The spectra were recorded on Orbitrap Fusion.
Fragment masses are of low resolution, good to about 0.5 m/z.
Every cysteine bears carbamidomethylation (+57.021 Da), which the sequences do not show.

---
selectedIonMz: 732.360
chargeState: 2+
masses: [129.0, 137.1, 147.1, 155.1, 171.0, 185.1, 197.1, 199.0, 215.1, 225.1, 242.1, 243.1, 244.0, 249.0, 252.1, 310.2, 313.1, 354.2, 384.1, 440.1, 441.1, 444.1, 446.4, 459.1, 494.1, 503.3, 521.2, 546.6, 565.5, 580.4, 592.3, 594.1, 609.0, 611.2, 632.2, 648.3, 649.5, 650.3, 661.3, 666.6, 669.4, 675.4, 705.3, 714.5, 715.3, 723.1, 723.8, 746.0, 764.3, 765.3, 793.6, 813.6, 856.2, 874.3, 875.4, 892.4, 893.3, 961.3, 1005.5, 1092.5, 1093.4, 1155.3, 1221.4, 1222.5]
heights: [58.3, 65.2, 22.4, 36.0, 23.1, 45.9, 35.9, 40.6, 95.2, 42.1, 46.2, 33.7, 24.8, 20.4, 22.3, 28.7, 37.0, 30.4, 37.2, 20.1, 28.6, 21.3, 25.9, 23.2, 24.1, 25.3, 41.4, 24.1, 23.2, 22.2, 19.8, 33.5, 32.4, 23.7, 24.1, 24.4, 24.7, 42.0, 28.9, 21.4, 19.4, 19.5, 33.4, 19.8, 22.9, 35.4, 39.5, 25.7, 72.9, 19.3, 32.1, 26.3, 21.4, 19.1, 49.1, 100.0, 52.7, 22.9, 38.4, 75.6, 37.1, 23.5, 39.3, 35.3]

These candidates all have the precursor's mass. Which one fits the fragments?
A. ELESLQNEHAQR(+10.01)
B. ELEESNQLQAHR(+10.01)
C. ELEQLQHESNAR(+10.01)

ELESLQNEHAQR(+10.01), choice A. Ion matches (b and y): 16 for A, 7 for B and 8 for C.

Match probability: 99%
Annotation:
- 892.4: y7
- 215.1: a2
- 1092.5: y9
- 764.3: y6
- 893.3: y7 M+1
- 185.1: y1
- 225.1: b2-H2O
- 650.3: y5
- 521.2: y4
- 1221.4: y10
- 1005.5: y8
- 384.1: y3
- 1093.4: y9 M+1
- 313.1: y2
- 723.1: p-H2O^2+
- 1222.5: y10 M+1
- 441.1: b4-H2O
- 503.3: y8^2+ or y4-H2O
- 632.2: y5-H2O
- 611.2: y10^2+
- 459.1: b4
- 765.3: y6 M+1
- 874.3: y7-H2O